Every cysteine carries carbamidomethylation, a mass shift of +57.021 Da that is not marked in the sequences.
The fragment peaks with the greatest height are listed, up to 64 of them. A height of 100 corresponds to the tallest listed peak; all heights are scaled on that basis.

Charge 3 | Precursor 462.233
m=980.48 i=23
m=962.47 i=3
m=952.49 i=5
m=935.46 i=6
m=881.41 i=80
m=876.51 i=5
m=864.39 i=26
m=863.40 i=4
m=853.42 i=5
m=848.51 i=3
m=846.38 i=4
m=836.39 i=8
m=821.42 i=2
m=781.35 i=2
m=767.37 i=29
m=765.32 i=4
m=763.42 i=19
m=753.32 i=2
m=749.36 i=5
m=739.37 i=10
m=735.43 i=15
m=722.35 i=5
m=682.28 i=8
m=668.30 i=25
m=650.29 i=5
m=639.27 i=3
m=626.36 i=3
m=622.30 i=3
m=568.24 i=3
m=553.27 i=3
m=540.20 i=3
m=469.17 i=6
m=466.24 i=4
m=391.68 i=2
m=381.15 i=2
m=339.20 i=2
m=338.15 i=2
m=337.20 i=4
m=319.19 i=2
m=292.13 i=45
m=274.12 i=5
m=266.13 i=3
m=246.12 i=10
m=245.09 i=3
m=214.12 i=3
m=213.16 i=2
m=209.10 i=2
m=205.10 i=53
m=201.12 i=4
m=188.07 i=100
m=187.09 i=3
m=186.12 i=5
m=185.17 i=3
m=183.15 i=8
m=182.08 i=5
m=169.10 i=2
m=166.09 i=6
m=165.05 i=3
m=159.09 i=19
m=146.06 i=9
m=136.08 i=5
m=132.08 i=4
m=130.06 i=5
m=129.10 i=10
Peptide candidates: {"KAHESDVNVISW": "secure, 99%"}
Modified residues: none
Formula: C61H93N17O20
Explained intensity: 58%
Cleavages seen: 9 of 11
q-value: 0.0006
Protein match: Glutamate-rich WD repeat-containing protein 1 (grwd-1, Q9N393)
Organism: Caenorhabditis elegans
Peptide ends: one end was not made by the enzyme
Identified fragments: immonium W 159.09; internal VI-CO 185.17; internal VN-CO 186.12; y1-H2O 187.09; internal IS 201.12; y1 205.10; internal AH 209.10; internal VI 213.16; internal VN 214.12; y2-H2O 274.12; y2 292.13; b3-H2O 319.19; b3 337.20; internal AHE 338.15; b4 466.24; internal HESD 469.17; b5 553.27; b6-H2O 650.29; b6 668.30; a7 739.37; b7-H2O 749.36; b7 767.37; a8 853.42; b8-H2O 863.40; b8-NH3 864.39; b8 881.41; a9 952.49; b9-H2O 962.47; b9 980.48

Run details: Organism of origin: Caenorhabditis elegans. The sample: strain: syp-4::ha(ie29); gfp::cosa-1(meIs8); genotype: HA-tagged SYP-4, GFP-tagged COSA-1; material: meiotic nuclei from germline; time: young adult (48 hours after L1); medium: peptone-enriched nematode growth medium with E. coli OP50; treatment: bait: anti-HA antibody (SYP-4::HA); extract: anti-HA immunoprecipitation, in-gel digestion. Protease used: chymotrypsin.